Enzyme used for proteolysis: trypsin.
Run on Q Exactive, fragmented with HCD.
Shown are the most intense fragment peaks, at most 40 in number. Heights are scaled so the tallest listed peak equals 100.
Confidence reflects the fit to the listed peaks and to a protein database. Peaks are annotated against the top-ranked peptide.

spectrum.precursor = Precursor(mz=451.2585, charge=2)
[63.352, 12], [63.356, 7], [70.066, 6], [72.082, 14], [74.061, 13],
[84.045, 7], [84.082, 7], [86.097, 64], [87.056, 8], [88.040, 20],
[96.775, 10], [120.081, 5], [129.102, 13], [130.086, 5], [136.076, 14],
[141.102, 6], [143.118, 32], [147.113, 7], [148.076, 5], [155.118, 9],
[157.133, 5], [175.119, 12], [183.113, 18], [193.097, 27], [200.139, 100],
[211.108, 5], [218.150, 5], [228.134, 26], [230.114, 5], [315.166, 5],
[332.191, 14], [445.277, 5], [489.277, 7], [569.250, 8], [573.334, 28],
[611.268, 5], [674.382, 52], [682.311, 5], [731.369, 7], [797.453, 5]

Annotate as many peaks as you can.
  147.113 y1 +K
  218.150 y2 +A
  332.191 y3 +N
  445.277 y4 +I
  573.334 y6 +GA
  674.382 y7 +T
  228.134 b2 +NL
  129.102 y1-H2O
  130.086 y1-NH3
  315.166 y3-NH3
  211.108 b2-NH3
  87.056 a1
  200.139 a2
  230.114 internal TGA
  74.061 immonium T
  84.082 immonium K-NH3
  86.097 immonium L/I

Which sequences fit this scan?
NLTGAINAK (prob. 0.99)